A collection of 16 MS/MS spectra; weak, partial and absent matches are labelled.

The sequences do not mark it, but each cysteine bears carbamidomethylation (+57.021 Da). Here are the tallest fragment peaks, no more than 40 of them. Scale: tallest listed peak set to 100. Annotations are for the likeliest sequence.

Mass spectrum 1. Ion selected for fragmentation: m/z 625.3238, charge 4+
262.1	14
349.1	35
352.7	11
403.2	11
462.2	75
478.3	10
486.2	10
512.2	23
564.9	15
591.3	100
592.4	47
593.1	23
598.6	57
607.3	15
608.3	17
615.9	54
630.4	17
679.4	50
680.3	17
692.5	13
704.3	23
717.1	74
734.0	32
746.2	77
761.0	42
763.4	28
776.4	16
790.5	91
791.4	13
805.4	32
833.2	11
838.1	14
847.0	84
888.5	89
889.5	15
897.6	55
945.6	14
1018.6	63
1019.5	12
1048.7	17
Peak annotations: 262.1 y2 +SR, 349.1 y3 +S, 462.2 y4 +I, 591.3 y5 +E, 704.3 y6 +L, 352.7 y6(2+), 805.4 y7 +T, 403.2 y7(2+), 734.0 b15(2+), 790.5 b16(2+) +L, 847.0 b17(2+) +I, 897.6 b18(2+) +T, 1018.6 b20(2+) +LE, 608.3 b7-18, 838.1 b17-18(2+), 888.5 b18-18(2+), 592.4 y5 isotope
Peptide: AQNAIAGEGMGISHELITLEISSR via the M+1 peak, probability 0.90
Chemical formula: C105H177N31O37S

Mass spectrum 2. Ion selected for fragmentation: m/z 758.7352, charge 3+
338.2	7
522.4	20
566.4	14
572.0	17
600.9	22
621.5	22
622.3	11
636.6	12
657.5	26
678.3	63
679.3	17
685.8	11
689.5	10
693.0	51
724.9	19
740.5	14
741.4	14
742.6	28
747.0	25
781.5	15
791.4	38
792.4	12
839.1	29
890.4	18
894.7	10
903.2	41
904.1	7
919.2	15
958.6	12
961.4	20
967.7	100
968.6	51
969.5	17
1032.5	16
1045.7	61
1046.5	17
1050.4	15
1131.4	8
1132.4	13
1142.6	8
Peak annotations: 678.3 y5, 791.4 y6 +L, 689.5 b7, 742.6 b14(2+), 1050.4 b19(2+), 792.4 y6 isotope
Peptide: KSDASSLMPPLRISLIQDM(ox)R, probability 0.90
Chemical formula: C96H168N28O31S2; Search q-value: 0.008; Species: Homo sapiens

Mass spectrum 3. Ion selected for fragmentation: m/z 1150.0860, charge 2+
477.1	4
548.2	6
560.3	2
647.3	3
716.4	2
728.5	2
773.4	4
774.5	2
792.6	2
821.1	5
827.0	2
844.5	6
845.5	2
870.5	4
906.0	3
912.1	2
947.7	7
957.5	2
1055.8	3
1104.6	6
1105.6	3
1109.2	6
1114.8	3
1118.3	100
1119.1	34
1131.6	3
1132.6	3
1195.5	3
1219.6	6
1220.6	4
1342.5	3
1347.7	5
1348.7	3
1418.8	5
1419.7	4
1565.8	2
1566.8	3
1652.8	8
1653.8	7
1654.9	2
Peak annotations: 560.3 y6, 773.4 y9 +GGV, 844.5 y10 +A, 957.5 y11 +L, 1104.6 y12 +F, 1219.6 y13 +D, 1347.7 y14 +K, 1418.8 y15 +A, 1652.8 y17 +SF, 827.0 y17(2+), 912.1 y19(2+) +AV, 947.7 y20(2+) +A, 1055.8 y22(2+) +TD, 477.1 b4, 548.2 b5 +A, 647.3 b6 +V, 1195.5 b11, 1342.5 b12 +F, 1566.8 b15-17, 774.5 y9 isotope, 845.5 y10 isotope, 1105.6 y12 isotope, 1220.6 y13 isotope, 1348.7 y14 isotope, 1419.7 y15 isotope, 1653.8 y17 isotope
Peptide: (ac)-M(ox)TDAAVSFAKDFLAGGVAAAISK, probability 0.99
Chemical formula: C102H163N25O33S; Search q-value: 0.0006; Species: Homo sapiens

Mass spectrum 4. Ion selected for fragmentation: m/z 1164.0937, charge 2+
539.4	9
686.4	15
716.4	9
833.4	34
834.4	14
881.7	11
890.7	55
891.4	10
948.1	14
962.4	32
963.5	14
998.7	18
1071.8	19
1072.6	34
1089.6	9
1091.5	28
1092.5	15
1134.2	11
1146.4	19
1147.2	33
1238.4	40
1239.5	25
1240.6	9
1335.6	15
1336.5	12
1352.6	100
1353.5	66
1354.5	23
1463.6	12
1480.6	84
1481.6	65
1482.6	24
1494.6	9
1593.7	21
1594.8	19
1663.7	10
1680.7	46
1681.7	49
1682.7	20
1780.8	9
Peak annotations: 539.4 y4, 686.4 y5 +F, 833.4 y6 +F, 962.4 y7 +E, 1091.5 y8 +E, 1238.4 y9 +F, 1352.6 y10 +N, 1480.6 y11 +K, 1593.7 y12 +I, 1680.7 y13 +S, 890.7 y14(2+) +V, 948.1 y15(2+) +D, 998.7 y16(2+) +T, 1089.6 b10, 1494.6 b13 +FEE, 1335.6 y10-17, 1463.6 y11-17, 1663.7 y13-17, 716.4 b7-18, 834.4 y6 isotope, 963.5 y7 isotope, 1092.5 y8 isotope, 1239.5 y9 isotope, 1336.5 y10-17 isotope, 1353.5 y10 isotope, 1481.6 y11 isotope, 1594.8 y12 isotope, 1681.7 y13 isotope
Peptide: LAFTDVSIKNFEEFFNLHR, probability 0.99
Chemical formula: C109H159N27O30; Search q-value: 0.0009; Species: Homo sapiens

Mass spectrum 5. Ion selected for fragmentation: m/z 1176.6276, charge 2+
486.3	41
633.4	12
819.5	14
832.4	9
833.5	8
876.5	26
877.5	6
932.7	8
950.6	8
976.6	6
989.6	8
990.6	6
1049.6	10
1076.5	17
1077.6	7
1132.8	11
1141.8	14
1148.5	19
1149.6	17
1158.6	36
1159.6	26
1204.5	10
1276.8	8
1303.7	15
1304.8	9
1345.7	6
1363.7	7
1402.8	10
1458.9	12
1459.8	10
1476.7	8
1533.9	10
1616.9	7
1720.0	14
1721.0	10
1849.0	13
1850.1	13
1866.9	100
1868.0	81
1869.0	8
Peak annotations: 486.3 y4, 633.4 y5 +F, 819.5 y7 +DA, 876.5 y8 +G, 989.6 y9 +L, 1076.5 y10 +S, 1204.5 y11 +Q, 1303.7 y12 +V, 1402.8 y13 +V, 1616.9 y15 +DV, 950.6 b9, 1049.6 b10 +V, 1148.5 b11 +V, 1276.8 b12 +Q, 1363.7 b13 +S, 1476.7 b14 +L, 1533.9 b15 +G, 1720.0 b17 +DA, 1866.9 b18 +F, 1345.7 b13-18, 1458.9 b14-18, 1849.0 b18-18, 877.5 y8 isotope, 990.6 y9 isotope, 1077.6 y10 isotope, 1149.6 b11 isotope, 1304.8 y12 isotope, 1459.8 b14-18 isotope, 1721.0 b17 isotope, 1850.1 b18-18 isotope, 1868.0 b18 isotope
Peptide: GFFATLVDVVVQSLGDAFPELK, probability 0.90
Chemical formula: C111H170N24O32; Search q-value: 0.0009; Species: Homo sapiens

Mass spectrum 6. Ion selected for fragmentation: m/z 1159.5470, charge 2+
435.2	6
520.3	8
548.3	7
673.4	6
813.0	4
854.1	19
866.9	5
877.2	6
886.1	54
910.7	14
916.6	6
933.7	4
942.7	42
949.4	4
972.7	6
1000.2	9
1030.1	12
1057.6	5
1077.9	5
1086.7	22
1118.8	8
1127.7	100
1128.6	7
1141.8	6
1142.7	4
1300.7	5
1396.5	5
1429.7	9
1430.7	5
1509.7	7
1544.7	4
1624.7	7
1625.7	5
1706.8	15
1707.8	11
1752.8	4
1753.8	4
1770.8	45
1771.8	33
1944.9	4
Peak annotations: 1057.6 y8, 1300.7 y10 +NE, 1429.7 y11 +E, 1544.7 y12 +D, 1770.8 y14 +PE, 886.1 y14(2+), 942.7 y15(2+) +I, 1000.2 y16(2+) +D, 435.2 b4, 548.3 b5 +I, 1086.7 b18(2+), 1752.8 y14-18, 933.7 y15-18(2+), 520.3 a5, 1430.7 y11 isotope, 1771.8 y14 isotope
Peptide: YGVDIPEDENEKM(ox)FFLIDK, probability 0.99
Chemical formula: C105H156N22O35S; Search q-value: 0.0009; Species: Homo sapiens

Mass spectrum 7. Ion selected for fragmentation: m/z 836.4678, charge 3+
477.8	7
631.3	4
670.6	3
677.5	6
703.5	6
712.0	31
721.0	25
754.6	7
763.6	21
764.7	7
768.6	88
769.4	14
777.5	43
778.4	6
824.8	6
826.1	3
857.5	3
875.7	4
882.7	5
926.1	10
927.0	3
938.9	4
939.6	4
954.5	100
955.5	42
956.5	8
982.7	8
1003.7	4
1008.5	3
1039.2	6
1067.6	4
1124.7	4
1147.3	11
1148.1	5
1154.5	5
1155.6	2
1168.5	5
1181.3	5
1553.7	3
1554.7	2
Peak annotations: 721.0 y13(2+), 857.5 b6, 1067.6 b8 +LP, 939.6 b15(2+), 1003.7 b17(2+) +AG, 1124.7 b19(2+) +NQ, 1181.3 b20(2+) +L, 954.5 y9-17, 712.0 y13-18(2+), 768.6 b12(2+) or y20-18(3+), 955.5 y9-17 isotope
Peptide: WWSLHFLPKLEVLDLAGNQLK, probability 0.90
Chemical formula: C121H183N29O29; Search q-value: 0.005; Species: Homo sapiens

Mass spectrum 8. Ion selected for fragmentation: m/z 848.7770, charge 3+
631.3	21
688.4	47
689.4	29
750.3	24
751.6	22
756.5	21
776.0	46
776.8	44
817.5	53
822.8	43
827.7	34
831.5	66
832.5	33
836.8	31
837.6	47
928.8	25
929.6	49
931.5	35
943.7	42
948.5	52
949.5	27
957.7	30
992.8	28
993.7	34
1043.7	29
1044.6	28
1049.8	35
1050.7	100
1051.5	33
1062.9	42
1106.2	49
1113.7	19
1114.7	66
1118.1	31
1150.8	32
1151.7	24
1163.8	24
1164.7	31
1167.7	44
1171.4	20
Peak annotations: 631.3 y6, 688.4 y7 +G, 817.5 y8 +E, 1043.7 y10 +LL, 931.5 b9, 751.6 b15(2+), 957.7 b19(2+), 1062.9 b21(2+) +PI, 1171.4 b23(2+) +GC, 992.8 y20-18(2+), 1163.8 y23-18(2+)
Peptide: SLQTLAM(ox)AVASQNAVLLEGPIGCGK, probability 0.90
Chemical formula: C108H186N30O36S2; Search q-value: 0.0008; Species: Homo sapiens

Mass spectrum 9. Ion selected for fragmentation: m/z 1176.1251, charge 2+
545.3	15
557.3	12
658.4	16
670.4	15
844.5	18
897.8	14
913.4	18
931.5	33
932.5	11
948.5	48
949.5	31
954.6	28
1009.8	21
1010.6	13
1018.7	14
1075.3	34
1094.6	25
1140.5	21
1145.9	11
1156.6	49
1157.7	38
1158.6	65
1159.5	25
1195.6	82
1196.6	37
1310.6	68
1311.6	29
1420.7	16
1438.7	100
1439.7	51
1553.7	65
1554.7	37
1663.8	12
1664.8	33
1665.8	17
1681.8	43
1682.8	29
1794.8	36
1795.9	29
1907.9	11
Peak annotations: 545.3 y4, 658.4 y5 +L, 844.5 y6 +W, 931.5 y7 +S, 1094.6 y8 +Y, 1195.6 y9 +T, 1310.6 y10 +D, 1438.7 y11 +K, 1553.7 y12 +D, 1681.8 y13 +Q, 1794.8 y14 +L, 897.8 y14(2+), 1907.9 y15 +L, 954.6 y15(2+), 1018.7 y16(2+) +Q, 1075.3 y17(2+) +L, 1140.5 y18(2+) +M, 557.3 b5, 670.4 b6 +L, 913.4 b8 +QD, 1156.6 b10 +KD, 1420.7 b12 +TY, 1663.8 y13-18, 1664.8 y13-17, 932.5 y7 isotope, 1157.7 b10 isotope, 1196.6 y9 isotope, 1311.6 y10 isotope, 1439.7 y11 isotope, 1554.7 y12 isotope, 1665.8 y13-17 isotope, 1682.8 y13 isotope, 1795.9 y14 isotope
Peptide: AMLQLLQDKDTYSWLLKER, probability 0.99
Chemical formula: C106H171N27O31S; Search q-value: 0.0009; Species: Homo sapiens

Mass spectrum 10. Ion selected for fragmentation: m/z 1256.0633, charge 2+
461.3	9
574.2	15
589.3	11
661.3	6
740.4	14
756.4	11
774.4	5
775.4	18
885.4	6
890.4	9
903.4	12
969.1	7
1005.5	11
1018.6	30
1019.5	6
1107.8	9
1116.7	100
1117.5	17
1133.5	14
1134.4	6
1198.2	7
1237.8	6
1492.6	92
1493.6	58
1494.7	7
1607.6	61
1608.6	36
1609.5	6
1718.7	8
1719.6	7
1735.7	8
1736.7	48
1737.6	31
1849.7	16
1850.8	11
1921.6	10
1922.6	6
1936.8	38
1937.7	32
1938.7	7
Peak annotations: 890.4 y9, 1005.5 y10 +D, 1493.6 y14, 1607.6 y15 +N, 1018.6 b9, 1718.7 b15, 1133.5 b21(2+), 775.4 y8-18, 1019.5 b9 isotope, 1494.7 y14 isotope, 1608.6 y15 isotope, 1719.6 b15 isotope
Peptide: GTRVKCMANEVMEDPGQGSSMAR, probability 0.90; or DYPVVSIEDPFDQDDWGAWQK via the M+1 peak, probability 0.05
Chemical formula: C98H167N33O36S4; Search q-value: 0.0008; Species: Homo sapiens

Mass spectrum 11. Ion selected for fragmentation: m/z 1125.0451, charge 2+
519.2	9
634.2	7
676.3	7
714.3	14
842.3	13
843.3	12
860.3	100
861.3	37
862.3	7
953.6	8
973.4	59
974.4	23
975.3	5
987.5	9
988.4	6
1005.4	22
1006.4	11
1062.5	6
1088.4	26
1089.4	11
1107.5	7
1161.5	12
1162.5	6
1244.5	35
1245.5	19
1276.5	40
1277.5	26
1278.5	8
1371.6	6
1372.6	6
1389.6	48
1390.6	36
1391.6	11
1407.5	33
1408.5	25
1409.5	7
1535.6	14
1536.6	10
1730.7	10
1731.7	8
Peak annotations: 519.2 y4, 634.2 y5 +D, 860.3 y7 +PE, 973.4 y8 +I, 1088.4 y9 +D, 1244.5 y11 +GV, 1407.5 y12 +Y, 1535.6 y13 +K, 953.6 y16(2+) +ELQ, 714.3 b6, 842.3 b7 +K, 1005.4 b8 +Y, 1062.5 b9 +G, 1161.5 b10 +V, 1276.5 b11 +D, 1389.6 b12 +I, 1730.7 b15 +PED, 987.5 b8-18, 1371.6 b12-18, 1372.6 b12-17, 861.3 y7 isotope, 974.4 y8 isotope, 1006.4 b8 isotope, 1089.4 y9 isotope, 1162.5 b10 isotope, 1245.5 y11 isotope, 1277.5 b11 isotope, 1390.6 b12 isotope, 1408.5 y12 isotope, 1536.6 y13 isotope, 1731.7 b15 isotope
Peptide: ITEELQKYGVDIPEDENEK, probability 0.99
Chemical formula: C97H153N23O38; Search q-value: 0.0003; Species: Homo sapiens

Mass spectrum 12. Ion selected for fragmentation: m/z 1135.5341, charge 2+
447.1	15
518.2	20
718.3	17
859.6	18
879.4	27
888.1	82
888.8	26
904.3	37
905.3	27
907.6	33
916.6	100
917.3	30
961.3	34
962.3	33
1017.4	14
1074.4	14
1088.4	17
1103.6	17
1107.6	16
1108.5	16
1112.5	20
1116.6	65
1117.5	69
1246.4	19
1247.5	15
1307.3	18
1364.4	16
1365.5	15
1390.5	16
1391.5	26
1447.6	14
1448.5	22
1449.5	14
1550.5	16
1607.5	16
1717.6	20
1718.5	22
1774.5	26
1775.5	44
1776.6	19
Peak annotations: no assignments
Peptide: unidentified

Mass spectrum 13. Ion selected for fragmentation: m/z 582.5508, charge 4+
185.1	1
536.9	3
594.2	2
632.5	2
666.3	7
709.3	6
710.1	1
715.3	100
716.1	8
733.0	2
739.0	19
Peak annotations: 594.2 y14(3+), 666.3 y16(3+) +TD, 715.3 y17(3+) +F, 185.1 b2 +LA, 739.0 b13-18(2+) or y18(3+)
Peptide: LAFTDVSIKNFEEFFNLHR, probability 0.90
Chemical formula: C109H159N27O30; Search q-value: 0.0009; Species: Homo sapiens

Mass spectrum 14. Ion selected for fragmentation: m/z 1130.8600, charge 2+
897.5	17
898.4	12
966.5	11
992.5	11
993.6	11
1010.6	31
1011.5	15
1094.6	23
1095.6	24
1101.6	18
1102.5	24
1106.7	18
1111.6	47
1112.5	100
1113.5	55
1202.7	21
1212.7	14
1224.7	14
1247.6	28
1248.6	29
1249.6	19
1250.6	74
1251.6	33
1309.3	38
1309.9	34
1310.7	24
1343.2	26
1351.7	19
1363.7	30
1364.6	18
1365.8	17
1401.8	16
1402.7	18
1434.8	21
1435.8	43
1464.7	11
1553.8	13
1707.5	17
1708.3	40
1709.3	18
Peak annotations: no assignments
Peptide: no reliable match

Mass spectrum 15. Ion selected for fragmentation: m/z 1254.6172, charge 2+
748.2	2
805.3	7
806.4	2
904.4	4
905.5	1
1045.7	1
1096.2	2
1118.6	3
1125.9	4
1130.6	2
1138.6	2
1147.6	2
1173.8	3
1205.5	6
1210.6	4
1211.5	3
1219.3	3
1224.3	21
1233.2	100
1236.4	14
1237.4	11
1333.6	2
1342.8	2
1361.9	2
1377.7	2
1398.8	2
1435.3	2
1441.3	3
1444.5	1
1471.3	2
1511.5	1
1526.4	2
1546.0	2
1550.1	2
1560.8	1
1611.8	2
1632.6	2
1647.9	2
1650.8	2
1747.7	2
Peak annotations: no assignments
Peptide: none found

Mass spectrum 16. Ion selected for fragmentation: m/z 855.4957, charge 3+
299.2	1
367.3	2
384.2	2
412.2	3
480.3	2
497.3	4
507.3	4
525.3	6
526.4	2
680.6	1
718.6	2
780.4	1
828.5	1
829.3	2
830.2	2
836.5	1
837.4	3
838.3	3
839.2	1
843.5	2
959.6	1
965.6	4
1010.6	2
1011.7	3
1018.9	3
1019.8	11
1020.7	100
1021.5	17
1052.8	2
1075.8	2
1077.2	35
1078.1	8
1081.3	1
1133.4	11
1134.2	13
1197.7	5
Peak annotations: 1020.7 y19(2+), 1077.2 y20(2+) +L, 412.2 b4, 525.3 b5 +L, 1011.7 y19-18(2+), 507.3 b5-18, 497.3 a5, 526.4 b5 isotope
Peptide: SNLPLALGLALVAFCLLALPRDAR, probability 0.55

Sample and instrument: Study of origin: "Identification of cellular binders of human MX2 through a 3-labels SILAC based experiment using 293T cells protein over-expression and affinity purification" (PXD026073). Derived from Homo sapiens. The enzyme used for digestion was trypsin. Which instrument? LTQ Orbitrap Velos. The fragment scans are low resolution (about ±0.5 m/z).